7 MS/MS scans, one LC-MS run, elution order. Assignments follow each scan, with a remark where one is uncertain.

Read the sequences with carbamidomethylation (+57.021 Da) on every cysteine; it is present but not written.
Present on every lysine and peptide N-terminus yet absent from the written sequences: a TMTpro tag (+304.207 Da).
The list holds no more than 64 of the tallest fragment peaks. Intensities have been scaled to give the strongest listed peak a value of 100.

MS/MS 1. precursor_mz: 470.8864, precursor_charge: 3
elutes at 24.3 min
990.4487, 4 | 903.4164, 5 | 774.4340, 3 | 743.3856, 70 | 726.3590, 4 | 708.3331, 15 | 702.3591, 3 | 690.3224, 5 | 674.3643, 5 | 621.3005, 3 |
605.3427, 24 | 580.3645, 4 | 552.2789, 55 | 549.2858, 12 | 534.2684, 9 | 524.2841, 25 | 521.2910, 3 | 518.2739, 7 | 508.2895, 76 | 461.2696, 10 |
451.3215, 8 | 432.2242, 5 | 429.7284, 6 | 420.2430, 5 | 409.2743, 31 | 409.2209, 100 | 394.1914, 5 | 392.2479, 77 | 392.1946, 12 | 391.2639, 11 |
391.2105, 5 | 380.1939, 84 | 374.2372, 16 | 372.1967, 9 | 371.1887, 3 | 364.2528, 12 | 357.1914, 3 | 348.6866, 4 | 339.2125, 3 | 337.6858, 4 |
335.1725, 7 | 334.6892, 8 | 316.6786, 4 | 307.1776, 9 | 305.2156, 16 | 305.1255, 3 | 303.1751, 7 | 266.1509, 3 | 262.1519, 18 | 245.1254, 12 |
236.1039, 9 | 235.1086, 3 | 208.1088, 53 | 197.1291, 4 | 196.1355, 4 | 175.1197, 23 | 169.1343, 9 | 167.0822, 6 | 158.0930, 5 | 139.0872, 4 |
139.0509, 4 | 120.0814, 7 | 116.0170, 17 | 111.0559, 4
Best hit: SCSS(ph)PVFSR (98%)
Elemental formula: C50[13C]7H93N14[15N]2O21PS
Order taken from the database: S3-S4
Annotation: 120.0814 is immonium F, 158.0930 is y1-NH3, 169.1343 is int. PV-CO, 175.1197 is y1, 197.1291 is int. PV, 235.1086 is int. FS, 245.1254 is y2-NH3, 262.1519 is y2, 303.1751 is y5 2+, 305.2156 is cleaved tag, 337.6858 is y6-H3PO4 2+, 364.2528 is a1, 391.2105 is y3-H2O, 392.1946 is y3-NH3, 392.2479 is b1, 409.2209 is y3, 508.2895 is y4, 524.2841 is a2, 534.2684 is b2-H2O, 552.2789 is b2, 605.3427 is y5, 621.3005 is b3-H2O, 674.3643 is y6-H3PO4, 708.3331 is b4-H3PO4

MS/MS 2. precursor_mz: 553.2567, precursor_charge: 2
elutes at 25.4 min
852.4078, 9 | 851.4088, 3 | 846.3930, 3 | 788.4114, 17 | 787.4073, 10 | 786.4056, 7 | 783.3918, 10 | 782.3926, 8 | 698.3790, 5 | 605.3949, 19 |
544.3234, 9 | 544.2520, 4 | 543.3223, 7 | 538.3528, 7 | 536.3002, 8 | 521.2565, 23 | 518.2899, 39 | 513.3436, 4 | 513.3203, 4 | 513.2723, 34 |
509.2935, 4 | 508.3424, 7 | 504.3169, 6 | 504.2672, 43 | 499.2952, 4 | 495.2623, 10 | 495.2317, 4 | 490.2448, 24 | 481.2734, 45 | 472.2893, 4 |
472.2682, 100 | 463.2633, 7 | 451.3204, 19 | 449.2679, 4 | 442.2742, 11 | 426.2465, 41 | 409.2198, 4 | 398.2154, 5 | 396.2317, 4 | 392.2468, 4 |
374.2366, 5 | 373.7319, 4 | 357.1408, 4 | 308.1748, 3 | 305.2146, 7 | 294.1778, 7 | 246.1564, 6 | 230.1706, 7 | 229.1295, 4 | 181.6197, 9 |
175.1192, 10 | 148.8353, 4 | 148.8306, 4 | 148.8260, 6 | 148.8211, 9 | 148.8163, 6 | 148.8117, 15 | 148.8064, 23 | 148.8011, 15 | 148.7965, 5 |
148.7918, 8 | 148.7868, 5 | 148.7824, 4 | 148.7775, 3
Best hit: SGS(ph)PM(ox)AR (99%)
Elemental formula: C35[13C]7H74N11[15N]2O17PS
Order taken from the database: P4-M5
Annotation: 175.1192 is y1, 229.1295 is y2-NH3, 246.1564 is y2, 305.2146 is cleaved tag, 392.2468 is b1, 426.2465 is y4-CH4SO, 449.2679 is b2, 490.2448 is y4, 504.2672 is p-H3PO4 2+, 518.2899 is b3-H3PO4, 521.2565 is p-CH4SO 2+, 544.2520 is p-H2O 2+

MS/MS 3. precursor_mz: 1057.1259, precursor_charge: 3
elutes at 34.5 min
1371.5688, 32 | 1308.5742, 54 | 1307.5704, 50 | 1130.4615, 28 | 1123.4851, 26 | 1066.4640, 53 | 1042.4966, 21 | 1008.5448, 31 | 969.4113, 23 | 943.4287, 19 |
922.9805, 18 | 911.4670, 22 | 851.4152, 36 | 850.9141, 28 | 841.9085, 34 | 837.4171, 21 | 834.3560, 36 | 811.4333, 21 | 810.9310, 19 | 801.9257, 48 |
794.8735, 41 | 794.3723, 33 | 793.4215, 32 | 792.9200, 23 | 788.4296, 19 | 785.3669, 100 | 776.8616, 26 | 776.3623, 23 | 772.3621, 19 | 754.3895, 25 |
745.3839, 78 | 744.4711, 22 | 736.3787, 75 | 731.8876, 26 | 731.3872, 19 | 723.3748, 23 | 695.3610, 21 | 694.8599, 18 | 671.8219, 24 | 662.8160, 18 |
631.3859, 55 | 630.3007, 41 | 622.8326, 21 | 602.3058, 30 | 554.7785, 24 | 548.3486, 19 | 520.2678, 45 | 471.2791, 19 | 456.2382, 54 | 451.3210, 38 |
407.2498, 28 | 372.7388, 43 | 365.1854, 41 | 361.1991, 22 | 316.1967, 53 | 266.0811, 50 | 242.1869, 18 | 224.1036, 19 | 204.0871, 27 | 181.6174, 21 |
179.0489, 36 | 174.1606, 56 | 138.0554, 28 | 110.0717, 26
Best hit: SRT(ph)LS(ph)QSSESGTLPSGPPGHTM(ox)EVSC (75%); S(ph)RTLS(ph)QSSESGTLPSGPPGHTM(ox)EVSC (10%)
Annotation, assuming the first: 110.0717 is immonium H, 179.0489 is y1, 266.0811 is y2, 316.1967 is b3-H3PO4 2+, 365.1854 is b3 2+, 372.7388 is b4-H3PO4 2+, 456.2382 is b5-H3PO4 2+, 520.2678 is b6-H3PO4 2+, 548.3486 is b2, 631.3859 is b3-H3PO4, 671.8219 is b9-H3PO4 2+, 744.4711 is b4-H3PO4, 794.3723 is b12-H3PO4 2+, 794.8735 is b12-H3PO4 2+ isotope, 834.3560 is b12-H2O 2+, 850.9141 is b13-H3PO4 2+, 851.4152 is b13-H3PO4 2+ isotope, 911.4670 is b5-H3PO4, 969.4113 is y9-CH4SO, 1066.4640 is y10-CH4SO, 1123.4851 is y11-CH4SO, 1130.4615 is y10, 1307.5704 is y13-CH4SO, 1308.5742 is y13-CH4SO isotope, 1371.5688 is y13

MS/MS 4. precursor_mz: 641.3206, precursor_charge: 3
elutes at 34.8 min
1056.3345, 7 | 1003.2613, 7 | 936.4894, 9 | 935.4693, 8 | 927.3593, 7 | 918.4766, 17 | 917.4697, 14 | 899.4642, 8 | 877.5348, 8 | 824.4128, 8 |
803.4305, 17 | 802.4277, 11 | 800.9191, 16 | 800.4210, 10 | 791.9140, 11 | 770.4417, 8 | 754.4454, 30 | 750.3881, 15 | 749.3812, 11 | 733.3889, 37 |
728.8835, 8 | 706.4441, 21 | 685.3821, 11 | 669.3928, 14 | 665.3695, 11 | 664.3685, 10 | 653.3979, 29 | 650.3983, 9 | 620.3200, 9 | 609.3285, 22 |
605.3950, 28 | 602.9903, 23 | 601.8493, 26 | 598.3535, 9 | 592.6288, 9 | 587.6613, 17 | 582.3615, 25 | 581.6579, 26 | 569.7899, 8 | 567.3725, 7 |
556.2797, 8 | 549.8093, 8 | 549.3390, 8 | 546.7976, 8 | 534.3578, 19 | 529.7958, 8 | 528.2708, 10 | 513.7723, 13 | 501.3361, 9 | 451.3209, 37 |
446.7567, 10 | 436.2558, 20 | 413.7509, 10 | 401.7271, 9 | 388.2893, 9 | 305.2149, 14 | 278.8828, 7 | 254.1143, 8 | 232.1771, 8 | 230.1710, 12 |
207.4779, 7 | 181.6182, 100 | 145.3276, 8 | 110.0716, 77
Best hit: MLDS(ph)PSHTAM(ox)K (95%); MLDSPS(ph)HTAM(ox)K (5%)
Elemental formula: C66[13C]14H135N16[15N]4O27PS2
Order taken from the database: S4-H7
Annotation, assuming the first: 110.0716 is immonium H, 305.2149 is cleaved tag, 436.2558 is b1, 451.3209 is y1, 534.3578 is y2-CH4SO, 549.3390 is b2, 598.3535 is y2, 605.3950 is y3-CH4SO, 664.3685 is b3, 669.3928 is y3, 706.4441 is y4-CH4SO, 733.3889 is b4-H3PO4, 770.4417 is y4, 917.4697 is b6-H3PO4

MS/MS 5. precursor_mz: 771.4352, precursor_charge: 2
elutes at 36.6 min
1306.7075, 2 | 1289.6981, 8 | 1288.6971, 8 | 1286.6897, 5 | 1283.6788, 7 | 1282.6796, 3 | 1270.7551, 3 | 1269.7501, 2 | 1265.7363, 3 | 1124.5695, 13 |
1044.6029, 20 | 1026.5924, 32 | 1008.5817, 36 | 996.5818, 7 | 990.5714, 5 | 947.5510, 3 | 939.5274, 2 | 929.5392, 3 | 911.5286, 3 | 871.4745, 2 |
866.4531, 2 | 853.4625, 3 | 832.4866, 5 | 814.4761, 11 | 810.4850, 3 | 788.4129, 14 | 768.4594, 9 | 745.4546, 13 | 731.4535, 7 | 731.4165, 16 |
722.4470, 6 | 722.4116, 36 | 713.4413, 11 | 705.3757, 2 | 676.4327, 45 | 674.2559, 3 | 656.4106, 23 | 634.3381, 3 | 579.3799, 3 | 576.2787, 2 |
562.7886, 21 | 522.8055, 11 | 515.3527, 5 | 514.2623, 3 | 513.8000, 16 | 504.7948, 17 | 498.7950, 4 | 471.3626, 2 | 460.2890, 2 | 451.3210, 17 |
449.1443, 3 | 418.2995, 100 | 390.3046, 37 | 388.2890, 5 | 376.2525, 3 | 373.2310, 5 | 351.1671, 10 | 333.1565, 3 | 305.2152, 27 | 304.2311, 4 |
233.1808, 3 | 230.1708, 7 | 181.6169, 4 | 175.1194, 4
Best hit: LPPSS(ph)PQK (99%)
Elemental formula: C54[13C]14H115N12[15N]4O21P
Order taken from the database: P3-S5
Annotation: 305.2152 is cleaved tag, 373.2310 is y4-H3PO4 2+, 390.3046 is a1, 418.2995 is b1, 449.1443 is int. PPSS(ph), 451.3210 is y1, 513.8000 is y7-H3PO4 2+, 514.2623 is y6 2+, 515.3527 is b2, 562.7886 is y7 2+, 579.3799 is y2, 674.2559 is int. PPSS(ph)PQ, 676.4327 is y3, 722.4470 is p-H3PO4 2+, 745.4546 is y4-H3PO4, 768.4594 is b5-H3PO4, 832.4866 is y5-H3PO4, 929.5392 is y6-H3PO4, 1026.5924 is y7-H3PO4, 1124.5695 is y7

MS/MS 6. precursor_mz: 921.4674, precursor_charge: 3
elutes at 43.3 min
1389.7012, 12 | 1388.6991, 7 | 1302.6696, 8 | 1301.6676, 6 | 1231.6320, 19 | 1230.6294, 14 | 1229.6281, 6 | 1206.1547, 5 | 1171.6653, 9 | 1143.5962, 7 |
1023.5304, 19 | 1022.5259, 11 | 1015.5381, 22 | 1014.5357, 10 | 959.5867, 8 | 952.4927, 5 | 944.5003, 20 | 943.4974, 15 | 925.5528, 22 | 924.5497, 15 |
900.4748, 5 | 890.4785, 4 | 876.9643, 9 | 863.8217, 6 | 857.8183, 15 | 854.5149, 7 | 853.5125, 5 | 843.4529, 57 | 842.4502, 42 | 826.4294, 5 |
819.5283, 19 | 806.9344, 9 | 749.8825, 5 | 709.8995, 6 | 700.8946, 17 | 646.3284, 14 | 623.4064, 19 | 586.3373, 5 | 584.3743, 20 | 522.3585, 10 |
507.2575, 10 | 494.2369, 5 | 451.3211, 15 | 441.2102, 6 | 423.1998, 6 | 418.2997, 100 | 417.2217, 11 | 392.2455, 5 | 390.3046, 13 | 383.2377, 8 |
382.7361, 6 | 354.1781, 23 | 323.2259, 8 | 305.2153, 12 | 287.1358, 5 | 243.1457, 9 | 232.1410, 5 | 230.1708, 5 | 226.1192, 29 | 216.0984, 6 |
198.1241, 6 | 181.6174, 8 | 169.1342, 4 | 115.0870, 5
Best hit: LPS(ph)PTAAPQQSASQATPVTQGQGR (85%)
Elemental formula: C107[13C]7H190N33[15N]2O42P
Order taken from the database: P2-A7, P8-A12, S13-Q14, P17-V18, T19-Q20, G21-Q22, G23-R24
Annotation: 232.1410 is y2, 287.1358 is int. QSA, 305.2153 is cleaved tag, 354.1781 is int. PQQ, 390.3046 is a1, 417.2217 is y4, 418.2997 is b1, 441.2102 is int. PQQS, 584.3743 is b3-H3PO4, 646.3284 is y6, 842.4502 is y8, 853.5125 is b6-H3PO4, 924.5497 is b7-H3PO4, 943.4974 is y9, 1014.5357 is y10, 1022.5259 is b7, 1229.6281 is y12

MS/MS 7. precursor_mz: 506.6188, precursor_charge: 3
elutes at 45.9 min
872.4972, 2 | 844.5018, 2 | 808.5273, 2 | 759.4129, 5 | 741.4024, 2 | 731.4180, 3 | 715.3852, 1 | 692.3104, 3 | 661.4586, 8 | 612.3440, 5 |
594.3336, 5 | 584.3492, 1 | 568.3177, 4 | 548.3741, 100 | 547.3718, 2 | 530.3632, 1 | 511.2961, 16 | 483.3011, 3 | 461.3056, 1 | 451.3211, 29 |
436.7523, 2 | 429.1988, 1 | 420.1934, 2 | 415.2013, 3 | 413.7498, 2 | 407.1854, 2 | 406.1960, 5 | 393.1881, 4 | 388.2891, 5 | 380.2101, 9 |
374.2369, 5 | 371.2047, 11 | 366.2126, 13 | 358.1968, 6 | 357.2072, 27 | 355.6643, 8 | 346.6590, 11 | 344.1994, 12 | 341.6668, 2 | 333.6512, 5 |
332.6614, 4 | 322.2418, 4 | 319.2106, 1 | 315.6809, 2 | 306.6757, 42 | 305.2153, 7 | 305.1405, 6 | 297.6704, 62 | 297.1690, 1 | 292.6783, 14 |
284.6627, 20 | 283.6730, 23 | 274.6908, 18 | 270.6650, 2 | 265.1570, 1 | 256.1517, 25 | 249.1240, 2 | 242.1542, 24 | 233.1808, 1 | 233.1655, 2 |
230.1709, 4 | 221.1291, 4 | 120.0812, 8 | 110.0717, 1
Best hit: S(ph)HTFLPK (99%)
Elemental formula: C55[13C]14H111N12[15N]4O19P
Order taken from the database: S1-H2
Annotation: 110.0717 is immonium H, 120.0812 is immonium F, 221.1291 is int. TF-CO, 249.1240 is int. TF, 256.1517 is b2-H3PO4 2+, 274.6908 is y2 2+, 305.1405 is b2 2+, 305.2153 is cleaved tag, 306.6757 is b3-H3PO4 2+, 346.6590 is b3-H2O 2+, 355.6643 is b3 2+, 380.2101 is b4-H3PO4 2+, 420.1934 is b4-H2O 2+, 429.1988 is b4 2+, 436.7523 is b5-H3PO4 2+, 451.3211 is y1, 511.2961 is b2-H3PO4, 530.3632 is y2-H2O, 548.3741 is y2, 612.3440 is b3-H3PO4, 661.4586 is y3, 692.3104 is b3-H2O, 759.4129 is b4-H3PO4, 808.5273 is y4, 872.4972 is b5-H3PO4

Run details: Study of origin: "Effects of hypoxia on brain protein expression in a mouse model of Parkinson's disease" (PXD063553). Material from Mus musculus was analysed. The sample: strain: C57BL/6J; material: substantia nigra; extract: phosphopeptide enrichment (Fe-NTA); method: TMTpro multiplex, Orbitrap LC-MS/MS; mixed conditions: alpha-synuclein monomer or preformed fibril injection, normoxia (21% oxygen) or hypoxia (11% oxygen). The enzyme used for digestion was trypsin. Fragmentation by HCD.